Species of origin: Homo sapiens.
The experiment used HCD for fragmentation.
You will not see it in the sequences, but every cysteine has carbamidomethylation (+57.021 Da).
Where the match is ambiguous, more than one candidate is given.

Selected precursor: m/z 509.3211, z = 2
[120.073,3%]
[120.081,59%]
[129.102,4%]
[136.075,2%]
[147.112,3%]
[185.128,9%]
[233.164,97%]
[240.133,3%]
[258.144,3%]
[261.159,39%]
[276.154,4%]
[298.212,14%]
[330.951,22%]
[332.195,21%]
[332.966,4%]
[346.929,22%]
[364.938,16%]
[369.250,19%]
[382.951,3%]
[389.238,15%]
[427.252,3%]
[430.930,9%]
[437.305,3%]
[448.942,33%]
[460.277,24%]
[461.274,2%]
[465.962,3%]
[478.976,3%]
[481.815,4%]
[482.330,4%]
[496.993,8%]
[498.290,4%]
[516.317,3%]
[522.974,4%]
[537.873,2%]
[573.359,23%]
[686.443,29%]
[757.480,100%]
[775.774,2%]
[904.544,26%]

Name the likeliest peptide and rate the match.
LFALIALEK
Confidence: 99%

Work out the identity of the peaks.
immonium F at 120.081; y1-H2O at 129.102; y1 at 147.112; internal AL at 185.128; a2 at 233.164; y2-H2O at 258.144; b2 at 261.159; y2 at 276.154; internal ALI at 298.212; b3 at 332.195; internal ALIA at 369.250; y3 at 389.238; internal IALE at 427.252; y4 at 460.277; y5 at 573.359; y6 at 686.443; y7 at 757.480; y8 at 904.544

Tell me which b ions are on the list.
b2 and b3.

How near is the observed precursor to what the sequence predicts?
The computed m/z is 509.3208; the error is therefore +0.6 ppm.

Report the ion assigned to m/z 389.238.
m/z 389.238 is due to y3, that is, the last 3 residues (LEK), charge 1+.